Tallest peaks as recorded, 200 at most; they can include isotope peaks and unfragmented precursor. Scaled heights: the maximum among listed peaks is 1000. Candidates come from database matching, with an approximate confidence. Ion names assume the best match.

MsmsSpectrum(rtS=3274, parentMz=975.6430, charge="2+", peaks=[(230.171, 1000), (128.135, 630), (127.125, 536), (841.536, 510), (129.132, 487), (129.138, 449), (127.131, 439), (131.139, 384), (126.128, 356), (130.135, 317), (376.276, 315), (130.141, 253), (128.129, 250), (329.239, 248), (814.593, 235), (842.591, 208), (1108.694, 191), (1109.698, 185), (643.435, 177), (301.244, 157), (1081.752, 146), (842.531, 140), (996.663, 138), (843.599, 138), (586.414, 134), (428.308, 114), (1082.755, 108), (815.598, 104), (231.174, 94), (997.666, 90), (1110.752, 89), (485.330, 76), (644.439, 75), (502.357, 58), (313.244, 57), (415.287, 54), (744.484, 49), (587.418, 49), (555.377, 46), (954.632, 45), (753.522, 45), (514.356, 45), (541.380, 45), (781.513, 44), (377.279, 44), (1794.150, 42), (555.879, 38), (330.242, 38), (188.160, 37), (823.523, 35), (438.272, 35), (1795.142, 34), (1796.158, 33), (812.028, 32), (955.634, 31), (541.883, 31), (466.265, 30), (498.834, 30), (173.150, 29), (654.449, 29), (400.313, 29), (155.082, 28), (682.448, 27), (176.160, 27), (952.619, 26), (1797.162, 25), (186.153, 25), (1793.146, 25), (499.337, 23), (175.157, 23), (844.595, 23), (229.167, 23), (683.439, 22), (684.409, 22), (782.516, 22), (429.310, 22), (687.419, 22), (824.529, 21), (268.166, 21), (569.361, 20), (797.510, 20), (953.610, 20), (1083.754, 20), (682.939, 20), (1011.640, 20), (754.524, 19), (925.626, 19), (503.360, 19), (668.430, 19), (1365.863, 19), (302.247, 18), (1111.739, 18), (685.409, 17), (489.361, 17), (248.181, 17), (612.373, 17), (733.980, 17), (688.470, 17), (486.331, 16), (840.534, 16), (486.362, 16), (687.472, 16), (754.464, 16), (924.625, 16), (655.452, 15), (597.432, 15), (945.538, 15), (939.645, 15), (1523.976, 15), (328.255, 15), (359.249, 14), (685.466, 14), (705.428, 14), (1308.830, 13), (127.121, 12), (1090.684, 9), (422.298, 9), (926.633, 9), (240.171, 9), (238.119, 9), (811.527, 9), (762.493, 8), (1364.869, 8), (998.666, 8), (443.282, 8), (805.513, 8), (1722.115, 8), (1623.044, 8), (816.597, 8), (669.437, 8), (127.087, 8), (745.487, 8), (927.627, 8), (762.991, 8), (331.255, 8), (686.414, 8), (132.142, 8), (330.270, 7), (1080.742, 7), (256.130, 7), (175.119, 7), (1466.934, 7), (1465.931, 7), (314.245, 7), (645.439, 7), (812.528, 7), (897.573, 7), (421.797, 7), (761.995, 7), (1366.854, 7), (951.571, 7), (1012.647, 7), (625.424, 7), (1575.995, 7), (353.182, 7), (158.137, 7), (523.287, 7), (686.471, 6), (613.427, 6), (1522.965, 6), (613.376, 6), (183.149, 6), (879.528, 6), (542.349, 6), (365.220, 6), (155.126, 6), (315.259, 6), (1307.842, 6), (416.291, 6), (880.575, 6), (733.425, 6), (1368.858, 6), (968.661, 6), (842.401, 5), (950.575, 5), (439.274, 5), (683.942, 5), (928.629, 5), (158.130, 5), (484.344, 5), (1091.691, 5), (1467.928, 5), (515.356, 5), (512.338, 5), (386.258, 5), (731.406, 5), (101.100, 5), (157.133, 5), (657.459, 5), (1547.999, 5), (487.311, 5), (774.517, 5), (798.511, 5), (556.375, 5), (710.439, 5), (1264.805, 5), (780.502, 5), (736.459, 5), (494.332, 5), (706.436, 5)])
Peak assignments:
126.128 reporter ion
127.087 internal PG-28
127.121 reporter ion
127.125 reporter ion
127.131 reporter ion
128.129 reporter ion
128.135 reporter ion
129.132 reporter ion
129.138 reporter ion
130.135 reporter ion
130.141 reporter ion
131.139 reporter ion
132.142 reporter ion 13C
155.082 internal PG
230.171 intact tag
231.174 intact tag 13C
238.119 internal PTG-18
256.130 internal PTG
268.166 internal PGI
301.244 a1
302.247 a1 13C
329.239 b1
330.242 b1 13C
353.182 internal PTGP
359.249 y1-17
365.220 internal PGIP
376.276 y1
377.279 y1 13C
400.313 a2
415.287 internal GK(+229.16)
416.291 internal GK(+229.16) 13C
428.308 b2
429.310 b2 13C
466.265 internal PGIPT
485.330 b3
486.331 b3 13C
489.361 y2
498.834 b6(2+)
499.337 b6(2+) 13C
512.338 internal GK(+229.16)P
514.356 internal VGK(+229.16)
515.356 internal VGK(+229.16) 13C
523.287 internal PGIPTG
555.377 b7(2+)
555.879 b7(2+) 13C
556.375 b7(2+) 13C2
569.361 internal GK(+229.16)PG
586.414 y3
587.418 y3 13C
625.424 y4-18
643.435 y4
644.439 y4 13C
645.439 y4 13C2
682.939 b10(2+)
683.439 b10(2+) 13C
683.942 b10(2+) 13C2
744.484 y5
745.487 y5 13C
761.995 y11(2+)
762.493 y11(2+) 13C
762.991 y11(2+) 13C2
811.527 y12(2+)
814.593 a4
815.598 a4 13C
816.597 a4 13C2
823.523 y6-18
824.529 y6-18 13C
841.536 y6
842.591 b4
843.599 b4 13C
939.645 b5
968.661 a6
996.663 b6
997.666 b6 13C
998.666 b6 13C2
1011.640 y8
1012.647 y8 13C
1090.684 y9-18
1091.691 y9-18 13C
1108.694 y9
1109.698 y9 13C
1307.842 b9
1364.869 b10
1522.965 y11
Sequence: (+229.16)-VVGK(+229.16)PGIPTGPIK(+229.16), probability 99%
Monoisotopic mass: 1949.2646 Da | Share of listed intensity explained: 81% | Bonds covered: 12 of 12 | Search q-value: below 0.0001 | From protein: Titin (Ttn, A2ASS6) | Position in protein: 21861-21873 | Neutral mass: 1949.271 Da | Stretches of unproven order: none

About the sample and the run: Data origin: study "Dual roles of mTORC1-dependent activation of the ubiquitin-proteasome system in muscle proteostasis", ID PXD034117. The specimen is from Mus musculus. Sample details: material: skeletal muscle. The proteins underwent trypsin digestion. Instrument for these spectra: Q Exactive HF.